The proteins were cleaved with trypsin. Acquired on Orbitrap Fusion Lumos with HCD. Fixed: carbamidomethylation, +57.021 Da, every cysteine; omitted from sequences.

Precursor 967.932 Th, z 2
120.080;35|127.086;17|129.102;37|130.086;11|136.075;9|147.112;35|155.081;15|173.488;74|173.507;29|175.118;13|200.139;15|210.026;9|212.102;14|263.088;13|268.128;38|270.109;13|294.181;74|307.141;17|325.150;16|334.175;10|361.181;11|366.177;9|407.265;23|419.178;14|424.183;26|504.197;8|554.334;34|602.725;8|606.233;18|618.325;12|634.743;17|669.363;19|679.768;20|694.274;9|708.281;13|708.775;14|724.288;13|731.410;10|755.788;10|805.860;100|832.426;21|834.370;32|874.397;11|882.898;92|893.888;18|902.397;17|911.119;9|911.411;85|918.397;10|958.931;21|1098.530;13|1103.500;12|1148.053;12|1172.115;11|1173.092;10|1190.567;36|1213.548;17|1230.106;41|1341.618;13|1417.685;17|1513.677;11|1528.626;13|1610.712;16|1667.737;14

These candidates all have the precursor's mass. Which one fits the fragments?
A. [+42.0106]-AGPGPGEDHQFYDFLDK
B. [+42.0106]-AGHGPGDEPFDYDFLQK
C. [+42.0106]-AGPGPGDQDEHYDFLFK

Option: C; peptide: [+42.0106]-AGPGPGDQDEHYDFLFK. Compare the matched b and y ions: 10 for A, 3 for B and 18 for C.

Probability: 99%
Peak labels: y1 = 147.112, y2 = 294.181, y3 = 407.265, y4 = 554.334, y5 = 669.363, y6 = 832.426, y8 = 1098.530, y9 = 1213.548, y10 = 1341.618, y12 = 1513.677, y13 = 1610.712, y13²⁺ = 805.860, y14 = 1667.737, y14²⁺ = 834.370, y15²⁺ = 882.898, y16²⁺ = 911.411, b3 = 268.128, b4 = 325.150, y1-H2O = 129.102, y1-NH3 = 130.086, y15-NH3²⁺ = 874.397, y16-H2O²⁺ = 902.397, b4-H2O = 307.141, b14-H2O²⁺ = 755.788, prec-H2O²⁺ = 958.931, int(GP-CO) = 127.086, int(GP) = 155.081, int(GPG) = 212.102, int(PGD) = 270.109, int(PGPGD) = 424.183, Imm-F = 120.080, Imm-Y = 136.075